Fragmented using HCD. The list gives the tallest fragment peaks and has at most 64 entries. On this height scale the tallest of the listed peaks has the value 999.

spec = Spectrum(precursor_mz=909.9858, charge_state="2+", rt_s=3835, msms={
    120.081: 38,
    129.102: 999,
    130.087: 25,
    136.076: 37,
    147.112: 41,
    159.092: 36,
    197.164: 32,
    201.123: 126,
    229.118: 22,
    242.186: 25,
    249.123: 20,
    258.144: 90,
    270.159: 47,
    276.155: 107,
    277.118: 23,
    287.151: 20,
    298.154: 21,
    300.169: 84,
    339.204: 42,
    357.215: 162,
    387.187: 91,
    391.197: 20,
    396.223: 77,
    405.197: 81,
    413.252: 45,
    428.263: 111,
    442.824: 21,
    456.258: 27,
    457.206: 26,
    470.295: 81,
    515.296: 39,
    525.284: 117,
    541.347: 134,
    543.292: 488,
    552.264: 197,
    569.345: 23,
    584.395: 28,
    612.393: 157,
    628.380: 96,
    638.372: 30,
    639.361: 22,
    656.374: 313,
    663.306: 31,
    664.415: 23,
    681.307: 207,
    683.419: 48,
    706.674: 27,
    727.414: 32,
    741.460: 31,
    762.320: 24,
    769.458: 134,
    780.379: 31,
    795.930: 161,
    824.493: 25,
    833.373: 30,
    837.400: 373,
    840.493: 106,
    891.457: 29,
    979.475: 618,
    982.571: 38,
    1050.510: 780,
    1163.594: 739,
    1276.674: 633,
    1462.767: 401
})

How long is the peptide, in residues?
It has 16 residues.

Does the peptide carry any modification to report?
Negative.

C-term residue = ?
Lysine (K).

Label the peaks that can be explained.
| m/z | ion |
|---|---|
| 147.112 | y1 |
| 276.155 | y2 |
| 405.197 | y3 |
| 552.264 | y4 |
| 681.307 | y5 |
| 780.379 | y6 |
| 837.400 | y7 |
| 979.475 | y9 |
| 1050.510 | y10 |
| 1163.594 | y11 |
| 1276.674 | y12 |
| 1462.767 | y13 |
| 201.123 | b2 |
| 982.571 | b9 |
| 129.102 | y1-H2O |
| 130.087 | y1-NH3 |
| 258.144 | y2-H2O |
| 387.187 | y3-H2O |
| 663.306 | y5-H2O |
| 638.372 | b5-H2O |
| 639.361 | b5-NH3 |
| 229.118 | internal VE |
| 249.123 | internal EF-CO |
| 277.118 | internal EF |
| 300.169 | internal WL |
| 413.252 | internal WLL |
| 120.081 | imm. F |
| 159.092 | imm. W |

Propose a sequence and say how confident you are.
SIRWLLAAAGVEFEEK - 0.90

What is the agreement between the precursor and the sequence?
The theoretical m/z is 909.9911, which gives an error of -5.8 ppm.

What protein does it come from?
Glutathione S-transferase A2 (GSTA2, P09210), residues 18 to 33.